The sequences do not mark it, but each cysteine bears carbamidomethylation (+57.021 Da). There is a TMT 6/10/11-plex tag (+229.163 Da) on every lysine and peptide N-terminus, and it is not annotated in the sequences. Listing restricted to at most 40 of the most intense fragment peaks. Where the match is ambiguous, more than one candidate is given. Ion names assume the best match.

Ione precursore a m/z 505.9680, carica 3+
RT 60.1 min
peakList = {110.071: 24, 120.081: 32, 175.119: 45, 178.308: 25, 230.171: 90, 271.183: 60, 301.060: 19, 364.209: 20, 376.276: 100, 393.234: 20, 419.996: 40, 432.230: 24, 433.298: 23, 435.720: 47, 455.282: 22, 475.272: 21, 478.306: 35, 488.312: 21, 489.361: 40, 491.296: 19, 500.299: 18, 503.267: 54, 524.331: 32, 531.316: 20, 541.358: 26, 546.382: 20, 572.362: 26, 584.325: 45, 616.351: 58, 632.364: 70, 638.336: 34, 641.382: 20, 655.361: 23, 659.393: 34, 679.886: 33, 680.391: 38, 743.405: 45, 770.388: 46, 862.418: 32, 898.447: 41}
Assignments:
y1: 175.119
intact tag: 230.171
y4(2+): 271.183
y4-NH3: 524.331
b3: 531.316
y4: 541.358
b4: 632.364
Candidates, best first:
1. MLGTITEPIRR, 90%
Modifications: only the fixed ones
Theoretical neutral mass: 1514.8806 Da
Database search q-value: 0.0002

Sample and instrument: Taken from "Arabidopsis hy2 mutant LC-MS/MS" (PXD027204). Sample species: Arabidopsis thaliana. Experimental condition: strain: Col-4; material: seedlings; genotype: wild type; medium: half-strength Murashige and Skoog, 1% sucrose, agar; fraction: 5. The digest was prepared with trypsin. Acquisition: HCD on Orbitrap Fusion Lumos.